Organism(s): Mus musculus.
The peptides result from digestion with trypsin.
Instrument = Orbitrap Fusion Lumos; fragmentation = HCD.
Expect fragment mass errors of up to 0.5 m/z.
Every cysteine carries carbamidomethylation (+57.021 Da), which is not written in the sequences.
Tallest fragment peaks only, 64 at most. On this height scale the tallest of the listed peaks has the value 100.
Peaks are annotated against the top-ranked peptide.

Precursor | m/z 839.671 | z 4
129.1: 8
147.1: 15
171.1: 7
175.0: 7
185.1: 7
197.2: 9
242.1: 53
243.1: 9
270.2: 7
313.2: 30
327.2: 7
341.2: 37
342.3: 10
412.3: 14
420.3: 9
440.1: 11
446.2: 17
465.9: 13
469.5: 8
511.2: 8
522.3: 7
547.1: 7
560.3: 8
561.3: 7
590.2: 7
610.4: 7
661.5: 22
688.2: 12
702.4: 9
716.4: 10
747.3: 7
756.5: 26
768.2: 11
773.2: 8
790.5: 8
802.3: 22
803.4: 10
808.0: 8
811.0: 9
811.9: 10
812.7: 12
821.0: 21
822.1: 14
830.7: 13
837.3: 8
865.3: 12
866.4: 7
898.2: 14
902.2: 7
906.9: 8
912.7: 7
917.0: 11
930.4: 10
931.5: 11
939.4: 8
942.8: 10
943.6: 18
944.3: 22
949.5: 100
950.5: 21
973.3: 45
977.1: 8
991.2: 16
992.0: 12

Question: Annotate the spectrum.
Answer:
y1 +R: 175.0
y4 +PSS: 446.2
y5 +N: 560.3
y6 +Q: 688.2
y7 +N: 802.3
y8 +K: 930.4
y9++ +I: 522.3
y13++: 756.5
y14++ +E: 821.0
y16++ +GD: 906.9
y18++ +PA: 991.2
y25+++: 917.0
y26+++ +P: 949.5
y27+++ +A: 973.3
b2 +AG: 129.1
b3 +L: 242.1
b4 +V: 341.2
b4++: 171.1
b6 +VA: 511.2
a4: 313.2
a5: 412.3
b10++ or y8++: 465.9
y7 M+1: 803.4

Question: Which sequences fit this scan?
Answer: AGLVVAPGHQGPQYPAGDEPLEEIKNQNPSSR
Conf.: 99%

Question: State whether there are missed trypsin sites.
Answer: Missed sites: 1, after K25.